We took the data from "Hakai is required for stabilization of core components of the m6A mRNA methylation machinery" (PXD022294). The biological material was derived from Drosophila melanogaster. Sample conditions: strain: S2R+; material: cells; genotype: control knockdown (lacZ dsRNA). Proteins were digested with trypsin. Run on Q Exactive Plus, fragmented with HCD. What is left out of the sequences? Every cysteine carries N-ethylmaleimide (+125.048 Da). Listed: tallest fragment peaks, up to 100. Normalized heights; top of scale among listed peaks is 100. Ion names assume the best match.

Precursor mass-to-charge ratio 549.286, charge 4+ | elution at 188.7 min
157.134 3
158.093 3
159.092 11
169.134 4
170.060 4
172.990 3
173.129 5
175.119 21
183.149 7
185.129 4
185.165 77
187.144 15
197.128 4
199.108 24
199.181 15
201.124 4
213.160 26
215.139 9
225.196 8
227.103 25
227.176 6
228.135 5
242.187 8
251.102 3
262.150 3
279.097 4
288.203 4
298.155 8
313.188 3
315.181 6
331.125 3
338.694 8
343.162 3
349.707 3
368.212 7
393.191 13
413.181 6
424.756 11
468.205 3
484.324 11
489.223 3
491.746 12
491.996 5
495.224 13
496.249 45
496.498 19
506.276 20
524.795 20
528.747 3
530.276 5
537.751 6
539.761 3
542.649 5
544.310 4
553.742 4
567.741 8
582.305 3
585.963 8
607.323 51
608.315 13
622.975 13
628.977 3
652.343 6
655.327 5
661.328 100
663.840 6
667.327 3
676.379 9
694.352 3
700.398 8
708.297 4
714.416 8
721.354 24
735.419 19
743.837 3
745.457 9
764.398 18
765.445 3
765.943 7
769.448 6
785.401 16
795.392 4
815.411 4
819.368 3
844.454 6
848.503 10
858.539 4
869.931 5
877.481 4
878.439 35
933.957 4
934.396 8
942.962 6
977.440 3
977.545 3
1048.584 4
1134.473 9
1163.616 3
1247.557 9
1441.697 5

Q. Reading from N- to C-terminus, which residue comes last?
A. R, arginine.

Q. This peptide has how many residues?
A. Number of residues: 18.

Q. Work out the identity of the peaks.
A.
- y16 3+, 661.33
- a2, 185.17
- y5, 607.32
- y16 4+, 496.25
- y14 2+, 878.44
- b2, 213.16
- internal PE, 227.10
- internal PE-CO, 199.11
- y12 2+, 721.35
- y1, 175.12
- y9 2+, 524.80
- y4, 506.28
- y16 4+ isotope, 496.50
- y6, 735.42
- y13 2+, 785.40
- internal TL-CO, 187.14
- y3, 393.19
- y7 2+, 424.76
- immonium W, 159.09
- y7, 848.50
- internal TL, 215.14
- internal LK, 242.19
- y14 3+, 585.96
- y6 2+, 368.21
- y11 2+, 663.84
- internal PEW, 413.18
- y15 2+, 942.96
- internal WK, 315.18
- y11-NH3 2+, 655.33
- y14-NH3 2+, 869.93
- y12, 1441.70
- y9, 1048.58
- internal DY, 279.10
- y15-H2O 2+, 933.96
- internal VP, 197.13
- internal VP-CO, 169.13
- y15 3+, 628.98
- y1-NH3, 158.09
- y2, 262.15
- y10, 1163.62
- y17 3+, 694.35
- internal DY-CO, 251.10
- y8, 977.55
- y10 2+, 582.31
- internal PEWKDY, 819.37

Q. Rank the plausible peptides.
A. IVPEWKDYDAELKTLMSR 0.99
Likely interfering peptide: LLLTEQALGVLSNM(ox)K, 3+, precursor 549.31. Ions: b2 227.18, y4 495.22, y7 764.40, b7 769.45, y8 877.48